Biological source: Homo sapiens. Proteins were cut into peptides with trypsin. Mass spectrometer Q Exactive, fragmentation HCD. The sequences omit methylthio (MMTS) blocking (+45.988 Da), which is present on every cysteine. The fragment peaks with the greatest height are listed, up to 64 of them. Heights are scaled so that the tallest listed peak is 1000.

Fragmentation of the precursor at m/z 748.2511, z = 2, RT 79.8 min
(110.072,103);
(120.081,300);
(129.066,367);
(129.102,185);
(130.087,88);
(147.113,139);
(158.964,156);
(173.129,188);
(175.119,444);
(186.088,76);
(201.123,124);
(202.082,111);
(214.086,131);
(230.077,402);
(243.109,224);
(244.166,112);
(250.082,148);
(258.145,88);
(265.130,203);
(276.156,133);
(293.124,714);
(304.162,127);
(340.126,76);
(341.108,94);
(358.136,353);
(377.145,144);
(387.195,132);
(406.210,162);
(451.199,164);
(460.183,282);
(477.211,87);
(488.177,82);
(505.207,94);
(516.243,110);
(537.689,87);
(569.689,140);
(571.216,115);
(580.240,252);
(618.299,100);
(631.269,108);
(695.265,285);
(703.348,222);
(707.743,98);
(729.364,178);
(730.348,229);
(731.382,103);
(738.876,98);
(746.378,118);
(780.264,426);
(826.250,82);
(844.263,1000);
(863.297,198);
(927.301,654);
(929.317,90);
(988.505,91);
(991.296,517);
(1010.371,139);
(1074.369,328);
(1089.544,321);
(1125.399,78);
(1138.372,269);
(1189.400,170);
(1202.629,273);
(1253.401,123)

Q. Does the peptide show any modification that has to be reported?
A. Yes (oxidation on M6 and oxidation on M10).

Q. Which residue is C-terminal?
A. Arginine [R].

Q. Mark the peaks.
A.
* 175.12 = y1
* 304.16 = y2
* 451.20 = y3
* 580.24 = y4
* 695.27 = y5
* 844.26 = y6
* 991.30 = y7
* 1138.37 = y8
* 569.69 = y8^2
* 1253.40 = y9
* 129.07 = b2
* 243.11 = b3
* 358.14 = b4
* 505.21 = b5
* 516.24 = y4-64
* 631.27 = y5-64
* 780.26 = y6-64
* 826.25 = y6-18
* 927.30 = y7-64
* 1074.37 = y8-64
* 537.69 = y8-64^2
* 1189.40 = y9-64
* 340.13 = b4-18
* 341.11 = b4-17
* 488.18 = b5-17
* 477.21 = a5
* 377.15 = int. NDF
* 120.08 = imm. F

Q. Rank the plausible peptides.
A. GANDFM[Oxidation]CDEM[Oxidation]ER
Probability correct: 99%

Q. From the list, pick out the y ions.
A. y1, y2, y3, y4, y5, y6, y7, y8 and y9.